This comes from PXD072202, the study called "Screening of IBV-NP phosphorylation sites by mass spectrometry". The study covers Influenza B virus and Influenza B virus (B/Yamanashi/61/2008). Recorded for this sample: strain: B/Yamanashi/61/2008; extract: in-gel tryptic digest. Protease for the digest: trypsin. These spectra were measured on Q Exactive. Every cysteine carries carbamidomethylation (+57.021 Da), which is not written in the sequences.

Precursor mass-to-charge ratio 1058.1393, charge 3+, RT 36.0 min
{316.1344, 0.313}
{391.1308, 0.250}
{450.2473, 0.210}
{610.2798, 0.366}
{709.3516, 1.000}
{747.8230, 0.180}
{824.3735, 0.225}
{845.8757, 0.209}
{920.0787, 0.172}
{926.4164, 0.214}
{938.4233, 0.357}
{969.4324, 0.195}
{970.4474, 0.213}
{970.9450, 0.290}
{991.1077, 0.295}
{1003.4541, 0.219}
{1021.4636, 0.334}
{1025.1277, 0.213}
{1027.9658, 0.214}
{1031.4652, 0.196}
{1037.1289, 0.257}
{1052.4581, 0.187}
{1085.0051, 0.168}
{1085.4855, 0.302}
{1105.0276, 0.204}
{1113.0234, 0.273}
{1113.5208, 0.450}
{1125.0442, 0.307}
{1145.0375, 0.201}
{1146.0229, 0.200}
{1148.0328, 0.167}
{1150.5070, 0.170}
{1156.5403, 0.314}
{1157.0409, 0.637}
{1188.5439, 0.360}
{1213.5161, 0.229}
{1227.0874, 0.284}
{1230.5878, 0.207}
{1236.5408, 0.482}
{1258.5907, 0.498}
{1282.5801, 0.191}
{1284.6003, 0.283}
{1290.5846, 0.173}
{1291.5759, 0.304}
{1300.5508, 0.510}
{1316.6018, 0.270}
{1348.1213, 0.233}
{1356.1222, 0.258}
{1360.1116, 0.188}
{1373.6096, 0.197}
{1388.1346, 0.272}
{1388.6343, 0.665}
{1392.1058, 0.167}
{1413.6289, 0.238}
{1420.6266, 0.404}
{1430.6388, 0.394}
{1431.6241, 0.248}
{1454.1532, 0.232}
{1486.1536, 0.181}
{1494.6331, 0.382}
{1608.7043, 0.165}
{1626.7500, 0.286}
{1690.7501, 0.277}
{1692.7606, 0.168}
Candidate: TTMGSDGFSGLNHIM(+15.99)IGHSQM(+15.99)NDVCFQR, probability 0.90
Modifications: oxidation on M15 and oxidation on M21; Theoretical neutral mass: 3171.3631 Da; Cleavages seen: 11 of 27; Order not fixed by the main ion series: T1-D6, G7-F8, G10-I16, G17-H18, Q20-M21, F26-R28
Fragment annotation:
{316.1344, 0.313} [b3-H2O]
{391.1308, 0.250} [internal MGSD]
{450.2473, 0.210} [y3]
{610.2798, 0.366} [y4]
{709.3516, 1.000} [y5]
{747.8230, 0.180} [y12²⁺]
{824.3735, 0.225} [y6]
{845.8757, 0.209} [?]
{920.0787, 0.172} [?]
{926.4164, 0.214} [?]
{938.4233, 0.357} [y7]
{969.4324, 0.195} [?]
{970.4474, 0.213} [?]
{970.9450, 0.290} [?]
{991.1077, 0.295} [?]
{1003.4541, 0.219} [?]
{1021.4636, 0.334} [y8-CH4SO]
{1025.1277, 0.213} [?]
{1027.9658, 0.214} [?]
{1031.4652, 0.196} [?]
{1037.1289, 0.257} [?]
{1052.4581, 0.187} [prec-NH3³⁺]
{1085.0051, 0.168} [?]
{1085.4855, 0.302} [?]
{1105.0276, 0.204} [?]
{1113.0234, 0.273} [y19-CH4SO²⁺]
{1113.5208, 0.450} [y19-CH4SO²⁺+i]
{1125.0442, 0.307} [?]
{1145.0375, 0.201} [y19²⁺]
{1146.0229, 0.200} [?]
{1148.0328, 0.167} [?]
{1150.5070, 0.170} [?]
{1156.5403, 0.314} [y20-CH4SO²⁺]
{1157.0409, 0.637} [y20-CH4SO²⁺+i]
{1188.5439, 0.360} [y20²⁺]
{1213.5161, 0.229} [y9]
{1227.0874, 0.284} [?]
{1230.5878, 0.207} [?]
{1236.5408, 0.482} [?]
{1258.5907, 0.498} [y22-CH4SO²⁺]
{1282.5801, 0.191} [?]
{1284.6003, 0.283} [?]
{1290.5846, 0.173} [y22²⁺]
{1291.5759, 0.304} [?]
{1300.5508, 0.510} [y10]
{1316.6018, 0.270} [?]
{1348.1213, 0.233} [?]
{1356.1222, 0.258} [?]
{1360.1116, 0.188} [?]
{1373.6096, 0.197} [y11-CH4SO]
{1388.1346, 0.272} [?]
{1388.6343, 0.665} [?]
{1392.1058, 0.167} [?]
{1413.6289, 0.238} [?]
{1420.6266, 0.404} [?]
{1430.6388, 0.394} [y12-CH4SO]
{1431.6241, 0.248} [?]
{1454.1532, 0.232} [?]
{1486.1536, 0.181} [?]
{1494.6331, 0.382} [y12]
{1608.7043, 0.165} [?]
{1626.7500, 0.286} [?]
{1690.7501, 0.277} [y14-CH4SO]
{1692.7606, 0.168} [?]